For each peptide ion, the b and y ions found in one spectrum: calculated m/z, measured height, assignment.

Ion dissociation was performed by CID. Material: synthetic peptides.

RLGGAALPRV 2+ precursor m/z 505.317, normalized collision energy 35
228.1399	1	b5++
263.6584	1	b6++
270.1924	1	b2
274.1874	1	y2
278.1843	1	y5++
320.2005	1	b7++
327.2139	2	b3
342.2136	1	y7++
371.2401	5	y3
384.2354	1	b4
427.2664	2	y9++
446.7774	100	b9++
455.2725	8	b5
484.3242	5	y4
526.3096	9	b6
555.3613	3	y5
626.3984	2	y6
639.3937	64	b7
683.4199	3	y7
736.4464	3	b8
740.4413	15	y8
853.5254	17	y9
892.5475	1	b9

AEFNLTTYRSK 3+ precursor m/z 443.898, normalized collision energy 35
147.1128	1	y1
195.6266	1	y3++
201.0870	9	b2
234.1448	1	y2
277.1583	1	y4++
327.6821	1	y5++
348.1554	1	b3
378.2060	2	y6++
390.2459	1	y3
434.7480	2	y7++
462.1983	1	b4
491.7694	4	y8++
548.7747	1	b9++
553.3093	1	y4
565.3036	100	y9++
575.2824	1	b5
592.2908	1	b10++
629.8250	4	y10++
654.3569	1	y5
676.3301	1	b6
755.4046	1	y6
868.4887	1	y7
982.5316	1	y8

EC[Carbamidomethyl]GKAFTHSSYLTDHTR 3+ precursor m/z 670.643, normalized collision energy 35
207.1164	1	y3++
238.1021	5	b4++
264.6299	1	y4++
276.1666	7	y2
290.0805	6	b2
315.1537	6	y5++
347.1020	2	b3
347.1549	2	b6++
371.6957	6	y6++
413.2256	51	y3
453.2274	7	y7++
466.2082	16	b8++
475.1969	9	b4
496.7434	2	y8++
509.7242	5	b9++
528.2525	35	y4
540.2595	45	y9++
546.2341	6	b5
553.2402	13	b10++
629.3002	100	y5
634.7719	68	b11++
691.3139	19	b12++
693.3025	9	b6
732.8469	35	y12++
742.3842	70	y6
768.3655	74	y13++
794.3502	13	b7
799.3512	42	b14++
832.4130	17	y14++
860.9237	82	y15++
867.8807	25	b15++
905.4476	42	y7
918.4045	18	b16++
931.4091	15	b8
992.4796	48	y8
1018.4411	2	b9
1079.5116	35	y9
1105.4731	1	b10
1317.6182	1	y11
1464.6866	1	y12
1482.6682	1	b13
1597.6952	2	b14

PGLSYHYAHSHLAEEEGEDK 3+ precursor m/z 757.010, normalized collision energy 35
224.6055	1	y4++
262.1397	19	y2
268.1656	8	b3
289.1268	1	y5++
328.1635	2	b6++
355.1976	6	b4
391.1823	2	y3
418.1694	1	y7++
445.2138	2	b8++
448.2038	19	y4
453.6880	1	y8++
510.2300	2	y9++
513.7432	7	b9++
518.2609	6	b5
557.2593	5	b10++
577.2464	18	y5
578.7595	19	y10++
622.2755	23	y11++
625.7887	34	b11++
655.3198	20	b6
682.3307	80	b12++
690.8049	9	y12++
706.2890	58	y6
717.8493	26	b13++
726.3235	27	y13++
782.3706	21	b14++
807.8552	38	y14++
818.3832	13	b7
835.3316	24	y7
846.8919	18	b15++
876.3846	64	y15++
889.4203	15	b8
906.3687	100	y8
911.4132	33	b16++
939.9239	6	b17++
957.9163	52	y16++
1019.4528	58	y9
1026.4792	27	b9
1061.9587	62	b19++
1086.4851	45	y19++
1113.5112	16	b10
1156.5117	13	y10
1243.5437	12	y11
1250.5702	2	b11
1363.6542	2	b12
1380.6027	4	y12
1434.6913	1	b13
1451.6398	6	y13
1563.7339	1	b14
1614.7030	2	y14

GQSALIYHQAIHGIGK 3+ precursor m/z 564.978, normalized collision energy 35
159.1128	1	y3++
186.0873	39	b2
187.6235	3	y4++
204.1343	5	y2
256.1530	12	y5++
273.1194	14	b3
312.6950	1	y6++
317.2183	2	y3
344.1565	5	b4
348.2136	2	y7++
374.2398	10	y4
435.7271	2	b8++
457.2405	9	b5
480.7723	34	y9++
511.2987	16	y5
535.2749	12	b10++
570.3246	4	b6
591.8170	2	b11++
618.8460	100	y11++
624.3828	11	y6
660.3464	6	b12++
688.8571	2	b13++
695.4199	13	y7
733.3879	2	b7
745.3992	51	b14++
773.9099	9	b15++
818.4519	1	y15++
823.4785	15	y8
870.4468	2	b8
960.5374	3	y9
998.5054	1	b9
1069.5425	1	b10
1123.6007	2	y10
1182.6266	1	b11
1236.6848	1	y11
1349.7688	1	y12

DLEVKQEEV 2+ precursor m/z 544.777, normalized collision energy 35
229.1183	57	b2
247.1288	7	y2
293.1658	1	b5++
357.1951	15	b6++
358.1609	50	b3
366.2003	1	y6++
376.1714	3	y3
421.7163	14	b7++
430.7216	15	y7++
457.2293	44	b4
486.2376	100	b8++
504.2300	8	y4
585.3243	3	b5
632.3250	63	y5
713.3828	10	b6
731.3934	59	y6
842.4254	32	b7
860.4360	55	y7
971.4680	57	b8
973.5201	1	y8

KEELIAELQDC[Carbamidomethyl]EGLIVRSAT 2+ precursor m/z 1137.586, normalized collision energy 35
387.1874	3	b3
434.2358	13	y4
500.2715	6	b4
533.3042	22	y5
553.2872	1	y10++
585.3060	8	b10++
613.3555	23	b5
646.3882	26	y6
665.3214	1	b11++
684.3926	14	b6
731.3719	1	y13++
758.3534	1	b13++
759.4723	7	y7
813.4352	28	b7
816.4938	49	y8
831.4118	1	y15++
871.4375	2	b15++
926.5193	32	b8
944.4958	2	y17++
945.5364	14	y9
999.0222	28	b17++
1042.5382	14	b18++
1054.5779	25	b9
1073.5385	9	y19++
1078.0568	82	b19++
1105.5670	100	y10
1169.6049	52	b10
1220.5940	64	y11
1329.6355	6	b11
1348.6526	60	y12
1458.6781	20	b12
1461.7366	79	y13
1515.6996	5	b13
1590.7792	49	y14
1628.7836	20	b14
1661.8163	91	y15
1741.8677	21	b15
1774.9004	22	y16
1840.9360	16	b16
1887.9845	9	y17
1997.0372	1	b17

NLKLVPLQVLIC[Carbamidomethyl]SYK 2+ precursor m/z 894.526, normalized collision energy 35
310.1761	1	y2
356.2292	3	b3
389.7629	1	b7++
397.2082	1	y3
453.7922	1	b8++
469.3133	17	b4
503.3264	1	b9++
557.2388	6	y4
562.3126	1	y9++
568.3817	34	b5
660.3732	1	y11++
665.4344	2	b6
670.3229	3	y5
696.4258	1	b12++
716.9153	1	y12++
739.9418	1	b13++
778.5186	2	b7
780.9627	23	y13++
783.4069	5	y6
821.4734	1	b14++
837.5048	2	y14++
882.4753	3	y7
906.5771	1	b8
1005.6455	2	b9
1010.5339	2	y8
1118.7296	1	b10
1123.6180	1	y9
1220.6708	100	y10
1231.8136	3	b11
1319.7391	24	y11
1391.8444	1	b12
1432.8232	15	y12
1478.8763	1	b13
1560.9182	1	y13
1641.9397	1	b14

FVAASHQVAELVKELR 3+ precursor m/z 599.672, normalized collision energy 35
175.1190	1	y1
209.1264	1	y3++
247.1441	5	b2
273.1739	1	y4++
288.2030	7	y2
307.1583	1	b6++
318.1812	3	b3
322.7081	1	y5++
371.1876	1	b7++
379.2502	2	y6++
389.2183	1	b4
417.2456	2	y3
420.7218	1	b8++
443.7715	1	y7++
456.2403	1	b9++
476.2504	1	b5
479.2900	1	y8++
520.7616	2	b10++
528.8242	2	y9++
545.3406	5	y4
577.3036	2	b11++
592.8535	6	y10++
613.3093	1	b6
626.8379	1	b12++
644.4090	2	y5
661.3830	10	y11++
690.8853	1	b13++
704.8990	17	y12++
740.4175	11	y13++
741.3679	8	b7
755.4066	12	b14++
757.4930	2	y6
775.9361	100	y14++
811.9487	1	b15++
825.4703	4	y15++
840.4363	1	b8
886.5356	1	y7
911.4734	1	b9
957.5728	2	y8
1040.5160	2	b10
1056.6411	1	y9
1153.6000	1	b11
1184.6997	1	y10
1252.6685	1	b12

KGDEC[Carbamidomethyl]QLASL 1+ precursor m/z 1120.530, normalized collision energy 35
403.2551	1	y4
430.1932	2	b4
531.3137	2	y5
590.2239	8	b5
691.3444	3	y6
718.2825	13	b6
820.3869	2	y7
831.3665	51	b7
902.4036	100	b8
935.4139	1	y8
989.4357	63	b9
992.4354	3	y9

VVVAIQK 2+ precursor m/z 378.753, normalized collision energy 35
147.1128	1	y1
199.1441	38	b2
230.1499	1	y4++
275.1714	1	y2
279.6841	1	y5++
298.2125	3	b3
329.2183	1	y6++
369.2496	6	b4
388.2554	2	y3
459.2926	8	y4
482.3337	1	b5
558.3610	100	y5
610.3923	1	b6
657.4294	3	y6

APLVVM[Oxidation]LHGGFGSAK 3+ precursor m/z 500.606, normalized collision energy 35
147.1128	1	y1
153.0946	1	y3++
169.0972	8	b2
218.1499	1	y2
255.1396	1	y5++
282.1812	8	b3
305.1819	1	y3
312.1610	1	y7++
362.2034	1	y4
380.6905	1	y8++
381.2496	11	b4
437.2325	3	y9++
439.2519	3	b8++
467.7626	1	b9++
480.3181	6	b5
496.2733	1	b10++
509.2718	1	y5
510.7502	6	y10++
560.2844	100	y11++
566.2933	1	y6
569.8075	1	b11++
598.3182	1	b12++
609.8186	65	y12++
623.3148	6	y7
627.3535	1	b6
641.8343	1	b13++
666.3607	99	y13++
677.3528	1	b14++
714.8870	10	y14++
740.4375	1	b7
760.3737	3	y8
873.4577	1	y9
877.4964	1	b8
934.5179	1	b9
991.5394	1	b10
1020.4931	1	y10
1119.5615	1	y11
1195.6293	1	b12
1282.6613	1	b13

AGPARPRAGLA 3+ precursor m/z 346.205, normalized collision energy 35
129.0659	9	b2
203.1390	1	y2
226.1186	1	b3
227.1321	2	b5++
292.6794	1	y6++
297.1557	1	b4
331.1976	1	y4
353.7090	1	b7++
370.7299	1	y7++
389.2275	1	b8++
406.2485	5	y8++
417.7383	1	b9++
453.2568	1	b5
454.7749	100	y9++
474.2803	44	b10++
483.2856	39	y10++
487.2987	1	y5
584.3515	1	y6
706.4107	1	b7

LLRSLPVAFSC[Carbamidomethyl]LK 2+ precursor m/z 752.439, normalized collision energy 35
227.1754	2	b2
260.1969	13	y2
363.1862	1	y6++
383.2765	13	b3
390.2605	2	b7++
420.2275	23	y3
425.7791	9	b8++
461.2468	1	y8++
470.3085	14	b4
499.3133	11	b9++
507.2596	54	y4
517.7888	1	y9++
542.8293	8	b10++
561.3048	2	y10++
583.3926	50	b5
622.8446	9	b11++
639.3553	14	y11++
654.3279	47	y5
679.3867	5	b12++
680.4454	9	b6
695.8974	8	y12++
725.3651	66	y6
779.5138	64	b7
824.4335	4	y7
850.5509	100	b8
921.4863	94	y8
997.6193	81	b9
1034.5703	11	y9
1084.6514	42	b10
1121.6023	29	y10
1244.6820	44	b11
1277.7035	2	y11
1357.7661	51	b12
1390.7875	1	y12